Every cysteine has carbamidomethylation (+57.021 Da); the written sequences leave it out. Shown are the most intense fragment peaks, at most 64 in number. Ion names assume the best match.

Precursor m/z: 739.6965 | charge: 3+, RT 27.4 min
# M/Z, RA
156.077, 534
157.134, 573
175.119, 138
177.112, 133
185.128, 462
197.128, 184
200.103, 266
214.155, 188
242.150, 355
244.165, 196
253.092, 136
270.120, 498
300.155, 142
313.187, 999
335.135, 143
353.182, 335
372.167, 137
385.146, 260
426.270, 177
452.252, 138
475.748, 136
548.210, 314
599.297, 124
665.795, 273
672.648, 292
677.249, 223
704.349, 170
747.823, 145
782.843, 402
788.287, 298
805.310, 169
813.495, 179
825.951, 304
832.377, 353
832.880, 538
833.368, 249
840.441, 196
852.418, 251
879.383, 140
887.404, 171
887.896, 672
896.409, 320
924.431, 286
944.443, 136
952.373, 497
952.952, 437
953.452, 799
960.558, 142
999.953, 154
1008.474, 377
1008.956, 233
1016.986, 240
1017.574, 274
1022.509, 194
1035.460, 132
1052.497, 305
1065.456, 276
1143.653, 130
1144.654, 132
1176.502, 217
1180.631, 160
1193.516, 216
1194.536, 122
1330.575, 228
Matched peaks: 156.077 y1, 157.134 a2, 185.128 b2, 200.103 internal AQ, 214.155 internal QL-CO, 242.150 internal QL, 253.092 y2-NH3, 270.120 y2, 313.187 b3, 372.167 internal AYH, 385.146 y3, 426.270 b4, 548.210 y4, 665.795 y10²⁺, 677.249 y5, 782.843 y12²⁺, 788.287 y6-NH3, 805.310 y6, 832.377 y13²⁺, 832.880 y13²⁺ 13C, 887.404 y14-H2O²⁺, 887.896 y14-NH3²⁺, 896.409 y14²⁺, 944.443 y15-NH3²⁺, 952.373 y7, 952.952 y15²⁺, 953.452 y15²⁺ 13C, 1008.474 y16-NH3²⁺, 1016.986 y16²⁺, 1022.509 b17-H2O²⁺, 1052.497 y17²⁺, 1065.456 y8, 1176.502 y9-NH3, 1193.516 y9, 1330.575 y10
Ranking:
1) LAQLQVAYHQLFQEYDNH (almost certain)
Modifications: none
Chemical formula: C101H145N27O30
Explained intensity: 70%
Species: Homo sapiens
Precursor neutral mass: 2216.068 Da

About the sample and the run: Species sampled: Homo sapiens. Fragment ions were generated by HCD.